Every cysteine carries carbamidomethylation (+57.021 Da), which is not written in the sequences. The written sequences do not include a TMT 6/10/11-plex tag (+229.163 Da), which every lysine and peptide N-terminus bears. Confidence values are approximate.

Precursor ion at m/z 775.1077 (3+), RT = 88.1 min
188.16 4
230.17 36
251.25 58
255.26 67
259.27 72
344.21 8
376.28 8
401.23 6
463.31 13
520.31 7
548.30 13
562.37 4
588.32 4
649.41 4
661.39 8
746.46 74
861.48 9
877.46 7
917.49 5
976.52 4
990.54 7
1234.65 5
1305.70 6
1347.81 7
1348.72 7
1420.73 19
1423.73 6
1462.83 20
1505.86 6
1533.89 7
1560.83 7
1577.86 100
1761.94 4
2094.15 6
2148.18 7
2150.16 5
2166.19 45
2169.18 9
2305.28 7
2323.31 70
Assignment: NGFIQ[+0.9840]SLKDDPSVSK (very strong)
Modified residues: deamidation on Q5; Molecular formula: C95[13C]12H174N21[15N]3O32; Share of listed intensity explained: 56%; Bonds covered: 14 of 14; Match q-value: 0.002; Order not fixed by the main ion series: none
Fragment annotation: 230.17 is cleaved tag, 344.21 is b1, 376.28 is y1, 401.23 is b2, 463.31 is y2, 520.31 is a3, 548.30 is b3, 562.37 is y3, 588.32 is int(KDD), 649.41 is y4, 661.39 is b4, 746.46 is y5, 861.48 is y6, 877.46 is b6, 976.52 is y7, 990.54 is b7, 1347.81 is b8, 1462.83 is b9, 1533.89 is y10, 1560.83 is b10-NH3, 1577.86 is b10, 1761.94 is b12, 2323.31 is prec

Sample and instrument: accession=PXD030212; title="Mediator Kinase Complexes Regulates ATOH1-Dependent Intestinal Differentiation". Taxon: Mus musculus. Experimental condition: material: small intestinal organoids. The digesting enzyme was trypsin. Instrument of acquisition: Orbitrap Exploris 480.